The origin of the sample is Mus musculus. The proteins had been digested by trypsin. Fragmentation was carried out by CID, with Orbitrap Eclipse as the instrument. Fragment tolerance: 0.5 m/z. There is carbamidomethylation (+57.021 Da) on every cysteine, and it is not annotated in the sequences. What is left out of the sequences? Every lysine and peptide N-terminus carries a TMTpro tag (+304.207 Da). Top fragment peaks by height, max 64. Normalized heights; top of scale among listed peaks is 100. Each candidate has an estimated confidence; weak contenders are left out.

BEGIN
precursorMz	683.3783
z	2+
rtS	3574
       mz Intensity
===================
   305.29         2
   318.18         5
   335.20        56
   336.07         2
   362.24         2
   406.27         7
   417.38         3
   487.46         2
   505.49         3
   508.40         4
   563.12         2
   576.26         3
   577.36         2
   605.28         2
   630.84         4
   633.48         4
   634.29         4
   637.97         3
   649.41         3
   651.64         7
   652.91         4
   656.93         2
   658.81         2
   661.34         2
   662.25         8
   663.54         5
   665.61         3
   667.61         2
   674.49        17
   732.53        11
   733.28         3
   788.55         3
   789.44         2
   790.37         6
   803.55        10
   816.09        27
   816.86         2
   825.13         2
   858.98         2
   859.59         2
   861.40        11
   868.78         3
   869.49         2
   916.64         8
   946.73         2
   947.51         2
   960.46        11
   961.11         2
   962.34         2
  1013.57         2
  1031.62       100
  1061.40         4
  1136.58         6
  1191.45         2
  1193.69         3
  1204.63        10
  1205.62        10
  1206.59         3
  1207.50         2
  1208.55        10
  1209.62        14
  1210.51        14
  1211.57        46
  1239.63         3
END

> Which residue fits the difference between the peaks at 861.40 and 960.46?
Gap 99.06: valine (V), residue mass 99.07.

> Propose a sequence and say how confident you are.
{"TVGAVALDCR": "98%"}

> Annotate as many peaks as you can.
318.18 = y2-NH3; 335.20 = y2; 406.27 = b1; 487.46 = b2-H2O; 505.49 = b2; 633.48 = b4; 674.49 = precursor-H2O^2; 732.53 = b5; 803.55 = b6; 861.40 = y8; 916.64 = b7; 960.46 = y9; 1031.62 = b8

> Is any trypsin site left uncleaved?
No.

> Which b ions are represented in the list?
b1, b2, b4, b5, b6, b7 and b8.

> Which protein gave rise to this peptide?
Isoaspartyl peptidase/L-asparaginase (Asrgl1, Q8C0M9), residues 185 to 194.